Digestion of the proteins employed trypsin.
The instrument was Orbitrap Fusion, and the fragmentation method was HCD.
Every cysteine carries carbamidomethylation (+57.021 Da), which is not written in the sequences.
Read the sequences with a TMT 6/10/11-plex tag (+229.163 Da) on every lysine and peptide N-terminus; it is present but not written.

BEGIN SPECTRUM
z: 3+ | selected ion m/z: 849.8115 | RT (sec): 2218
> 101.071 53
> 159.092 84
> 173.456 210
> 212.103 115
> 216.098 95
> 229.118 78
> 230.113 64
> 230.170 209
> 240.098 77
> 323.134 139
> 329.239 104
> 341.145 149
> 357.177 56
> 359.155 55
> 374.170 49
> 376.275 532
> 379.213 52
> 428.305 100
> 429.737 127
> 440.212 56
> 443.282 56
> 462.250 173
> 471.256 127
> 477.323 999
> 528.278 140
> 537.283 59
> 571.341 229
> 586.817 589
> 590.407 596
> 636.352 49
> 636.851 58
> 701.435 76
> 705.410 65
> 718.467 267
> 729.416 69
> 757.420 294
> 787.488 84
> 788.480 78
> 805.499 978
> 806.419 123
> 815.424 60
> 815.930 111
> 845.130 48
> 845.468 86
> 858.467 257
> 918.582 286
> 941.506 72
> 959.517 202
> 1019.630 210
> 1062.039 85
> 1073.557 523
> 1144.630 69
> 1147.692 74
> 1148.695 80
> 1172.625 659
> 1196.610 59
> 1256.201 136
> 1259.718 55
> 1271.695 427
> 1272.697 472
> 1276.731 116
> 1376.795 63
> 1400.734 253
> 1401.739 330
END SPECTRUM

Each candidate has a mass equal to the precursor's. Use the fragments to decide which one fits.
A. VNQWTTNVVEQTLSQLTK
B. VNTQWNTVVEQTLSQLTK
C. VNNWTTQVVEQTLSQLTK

Option A. Matching b and y ions: 19 for A, 17 for B and 15 for C.

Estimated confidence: confident, 99%
Peaks accounted for:
| m/z | ion |
|---|---|
| 477.323 | y2 |
| 805.499 | y5 |
| 1172.625 | b8 |
| 590.407 | y3 |
| 376.275 | y1 |
| 1073.557 | b7 |
| 1272.697 | b9 iso1 |
| 1271.695 | b9 |
| 1401.739 | b10 iso1 |
| 757.420 | b4 |
| 918.582 | y6 |
| 718.467 | y4 |
| 858.467 | b5 |
| 1400.734 | b10 |
| 571.341 | b3 |
| 1019.630 | y7 |
| 230.170 | whole tag |
| 959.517 | b6 |
| 341.145 | int(EQT-H2O) |
| 1276.731 | y9 |
| 212.103 | int(QT-H2O) |
| 329.239 | b1 |
| 216.098 | int(TN) |
| 787.488 | y5-H2O |
| 159.092 | imm(W) |
| 1148.695 | y8 iso1 |
| 229.118 | int(VE) |
| 701.435 | y4-NH3 |
| 1147.692 | y8 |
| 941.506 | b6-H2O |
| 1144.630 | a8 |
| 230.113 | int(QT) |
| 357.177 | int(VEQ) |
| 443.282 | b2 |
| 359.155 | int(EQT) |
| 101.071 | imm(Q) |